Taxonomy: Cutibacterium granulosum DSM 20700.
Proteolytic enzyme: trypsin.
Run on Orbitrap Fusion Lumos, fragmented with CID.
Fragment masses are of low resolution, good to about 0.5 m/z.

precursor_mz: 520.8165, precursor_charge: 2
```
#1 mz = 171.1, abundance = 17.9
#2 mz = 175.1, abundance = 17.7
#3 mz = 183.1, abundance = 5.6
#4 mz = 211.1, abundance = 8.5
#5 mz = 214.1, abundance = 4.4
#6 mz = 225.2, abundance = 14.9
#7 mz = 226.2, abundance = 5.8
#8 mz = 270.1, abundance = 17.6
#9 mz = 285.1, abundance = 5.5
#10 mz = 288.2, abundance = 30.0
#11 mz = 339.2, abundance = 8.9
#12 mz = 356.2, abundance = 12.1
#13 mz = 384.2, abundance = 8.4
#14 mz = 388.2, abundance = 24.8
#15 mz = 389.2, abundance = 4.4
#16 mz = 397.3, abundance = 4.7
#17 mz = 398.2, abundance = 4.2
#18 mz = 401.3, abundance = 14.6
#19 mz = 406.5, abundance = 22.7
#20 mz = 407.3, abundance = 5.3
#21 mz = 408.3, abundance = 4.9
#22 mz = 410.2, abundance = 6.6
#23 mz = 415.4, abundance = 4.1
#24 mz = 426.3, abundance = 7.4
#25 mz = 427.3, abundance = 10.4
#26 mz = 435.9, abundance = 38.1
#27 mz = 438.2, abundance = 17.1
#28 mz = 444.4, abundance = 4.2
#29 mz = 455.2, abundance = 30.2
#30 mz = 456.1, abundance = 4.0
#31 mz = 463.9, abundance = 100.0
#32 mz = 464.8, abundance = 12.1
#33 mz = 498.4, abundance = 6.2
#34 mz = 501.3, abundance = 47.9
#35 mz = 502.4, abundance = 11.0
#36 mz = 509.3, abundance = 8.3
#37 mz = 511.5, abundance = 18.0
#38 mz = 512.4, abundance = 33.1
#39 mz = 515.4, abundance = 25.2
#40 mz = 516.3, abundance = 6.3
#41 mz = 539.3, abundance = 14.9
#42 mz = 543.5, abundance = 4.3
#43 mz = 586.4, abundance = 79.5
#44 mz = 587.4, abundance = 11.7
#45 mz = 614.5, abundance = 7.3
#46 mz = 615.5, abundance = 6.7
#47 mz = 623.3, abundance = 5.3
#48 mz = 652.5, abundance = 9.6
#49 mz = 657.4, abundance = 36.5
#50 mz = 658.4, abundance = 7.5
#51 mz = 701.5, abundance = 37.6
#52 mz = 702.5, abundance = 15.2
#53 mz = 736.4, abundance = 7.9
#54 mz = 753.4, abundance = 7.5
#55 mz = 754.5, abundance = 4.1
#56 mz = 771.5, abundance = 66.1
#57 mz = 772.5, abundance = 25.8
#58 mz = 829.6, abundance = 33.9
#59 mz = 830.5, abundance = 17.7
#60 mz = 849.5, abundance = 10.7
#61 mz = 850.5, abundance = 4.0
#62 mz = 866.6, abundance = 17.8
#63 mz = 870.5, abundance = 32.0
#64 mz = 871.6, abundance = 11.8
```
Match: VAVNAANLLR, very high, 99%
Modified residues: none | Precursor mass error: +4.4 ppm | Backbone bonds with an ion: 8 of 9 | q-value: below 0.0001
Marked peaks: [(175.1, "y1"), (288.2, "y2"), (401.3, "y3"), (515.4, "y4"), (586.4, "y5"), (657.4, "y6"), (771.5, "y7"), (870.5, "y8"), (435.9, "y8++"), (171.1, "b2"), (270.1, "b3"), (384.2, "b4"), (455.2, "b5"), (753.4, "b8"), (866.6, "b9"), (438.2, "b5-NH3"), (509.3, "b6-NH3"), (623.3, "b7-NH3"), (736.4, "b8-NH3"), (849.5, "b9-NH3"), (356.2, "a4"), (456.1, "b5 isotope"), (516.3, "y4 isotope"), (587.4, "y5 isotope"), (658.4, "y6 isotope"), (772.5, "y7 isotope"), (850.5, "b9-NH3 isotope"), (871.6, "y8 isotope")]